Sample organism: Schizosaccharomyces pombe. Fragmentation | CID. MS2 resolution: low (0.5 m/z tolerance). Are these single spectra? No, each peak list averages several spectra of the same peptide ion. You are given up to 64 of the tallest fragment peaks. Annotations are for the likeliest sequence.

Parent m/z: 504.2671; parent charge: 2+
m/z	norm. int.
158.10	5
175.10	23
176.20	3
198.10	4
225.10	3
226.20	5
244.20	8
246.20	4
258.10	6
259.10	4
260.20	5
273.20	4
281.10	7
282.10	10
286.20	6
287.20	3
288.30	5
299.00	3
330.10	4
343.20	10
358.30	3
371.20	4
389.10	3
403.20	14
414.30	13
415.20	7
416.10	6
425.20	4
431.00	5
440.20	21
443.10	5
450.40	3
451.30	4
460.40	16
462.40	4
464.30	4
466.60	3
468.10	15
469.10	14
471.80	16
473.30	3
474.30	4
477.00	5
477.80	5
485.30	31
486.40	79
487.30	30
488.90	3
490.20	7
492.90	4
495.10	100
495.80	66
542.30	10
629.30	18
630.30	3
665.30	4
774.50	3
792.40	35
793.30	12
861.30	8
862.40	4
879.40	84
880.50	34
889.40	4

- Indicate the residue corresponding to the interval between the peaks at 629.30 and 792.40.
  The separation is 163.10, consistent with tyrosine (Y) at residue mass 163.06.

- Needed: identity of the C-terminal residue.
  Arginine [R].

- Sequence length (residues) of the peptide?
  The peptide is 9 residues long.

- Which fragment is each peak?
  {"y1 +R": 175.10, "y2 +A": 246.20, "y3 +P": 343.20, "y4 +A": 414.30, "y5 +Q": 542.30, "y6 +S": 629.30, "y7 +Y": 792.40, "y8 +S": 879.40, "y8(2+)": 440.20, "b6": 665.30, "y1-NH3": 158.10, "b2-H2O": 198.10, "p-H2O(2+)": 495.10, "y6 13C": 630.30, "y7 13C": 793.30, "y8 13C": 880.50}

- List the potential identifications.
  KSYSQAPAR 0.99